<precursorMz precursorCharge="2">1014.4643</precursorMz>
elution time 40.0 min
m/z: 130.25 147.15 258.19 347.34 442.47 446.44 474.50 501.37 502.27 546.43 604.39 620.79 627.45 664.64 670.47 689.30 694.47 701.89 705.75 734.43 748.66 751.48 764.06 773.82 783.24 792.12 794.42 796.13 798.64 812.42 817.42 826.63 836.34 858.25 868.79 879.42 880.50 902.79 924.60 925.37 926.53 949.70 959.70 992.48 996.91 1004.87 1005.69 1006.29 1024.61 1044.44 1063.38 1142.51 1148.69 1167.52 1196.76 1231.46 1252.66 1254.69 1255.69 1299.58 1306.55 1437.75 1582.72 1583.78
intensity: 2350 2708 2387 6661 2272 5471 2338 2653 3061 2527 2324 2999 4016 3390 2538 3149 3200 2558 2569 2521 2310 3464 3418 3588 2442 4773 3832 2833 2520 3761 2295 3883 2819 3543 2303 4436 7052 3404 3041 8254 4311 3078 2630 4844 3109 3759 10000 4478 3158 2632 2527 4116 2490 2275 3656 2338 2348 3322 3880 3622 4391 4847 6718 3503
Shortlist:
1. EFQDAGEQVVSSPADVAEK with a sodium ion in place of a proton (+21.982 Da); the site is not settled [90%]
From protein: 3-hydroxyisobutyrate dehydrogenase, mitochondrial (HIBADH, P31937)
Residues: 77-95
Observed mass: 2026.914 Da
Fragment assignments: 147.15: y1 +K, 347.34: y3 +AE, 446.44: y4 +V, 751.48: y7 +PAD[Cation:Na], 925.37: y9 +SS, 1024.61: y10 +V, 1437.75: y14, 812.42: y16(2+) +DA, 1582.72: b15, 130.25: y1-17, 258.19: y2-18, 734.43: y7-17, 502.27: b4-18, 1005.69: p-18(2+), 926.53: y9 iso1, 1583.78: b15 iso1

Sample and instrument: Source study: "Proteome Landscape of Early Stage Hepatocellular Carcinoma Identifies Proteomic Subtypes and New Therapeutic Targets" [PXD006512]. The sample was sourced from Homo sapiens. Proteins were proteolysed with trypsin. Spectra were acquired by HCD fragmentation; the instrument was Orbitrap Fusion. The fragment scans are low resolution (about ±0.5 m/z).